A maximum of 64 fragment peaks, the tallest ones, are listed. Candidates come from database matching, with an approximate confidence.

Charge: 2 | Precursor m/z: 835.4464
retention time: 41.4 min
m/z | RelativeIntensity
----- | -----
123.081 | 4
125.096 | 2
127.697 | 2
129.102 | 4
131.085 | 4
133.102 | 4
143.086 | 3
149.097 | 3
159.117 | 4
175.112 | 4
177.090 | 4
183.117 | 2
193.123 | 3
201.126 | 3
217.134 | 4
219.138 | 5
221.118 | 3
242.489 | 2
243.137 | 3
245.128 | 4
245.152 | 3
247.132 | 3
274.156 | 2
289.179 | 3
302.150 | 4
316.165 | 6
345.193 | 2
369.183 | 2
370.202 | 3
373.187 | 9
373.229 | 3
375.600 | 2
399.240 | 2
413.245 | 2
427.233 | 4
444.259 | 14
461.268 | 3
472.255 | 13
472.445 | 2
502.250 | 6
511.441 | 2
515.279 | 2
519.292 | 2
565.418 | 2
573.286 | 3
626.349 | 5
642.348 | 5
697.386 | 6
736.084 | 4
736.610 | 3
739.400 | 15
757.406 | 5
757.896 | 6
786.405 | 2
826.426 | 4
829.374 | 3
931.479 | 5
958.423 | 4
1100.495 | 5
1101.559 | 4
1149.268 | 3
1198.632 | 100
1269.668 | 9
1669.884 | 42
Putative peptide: VGPFAPGITEKAPEEK
Est. probability: 90%
Molecular formula: C76H120N18O24
Calculated mass: 1668.8723 Da
Bond coverage: 6 of 15
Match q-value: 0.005
Species: Homo sapiens
Order not fixed by the main ion series: V1-G2, P3-F4, P6-I8, T9-K11, P13-K16
Annotation:
- a2, 129.102
- int PF-CO, 217.134
- int PF, 245.128
- int GPF, 302.150
- int PFA, 316.165
- int GPFA, 373.187
- a5, 444.259
- b5, 472.255
- y4, 502.250
- y5, 573.286
- int PGITEK, 626.349
- y14²⁺, 757.406
- y8, 931.479
- y11, 1198.632
- y12, 1269.668
- precursor, 1669.884

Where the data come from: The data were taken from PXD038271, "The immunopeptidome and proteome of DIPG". Taxon: Homo sapiens. Cell pellets lysed in IGEPAL buffer; serial immunoaffinity capture (BB7.2 then W6/32); acid elution, 5 kDa filter, C18 desalting, iRT spike; nanoLC-MS/MS on Q Exactive Plus, DDA, HCD. Protease digestion: not performed.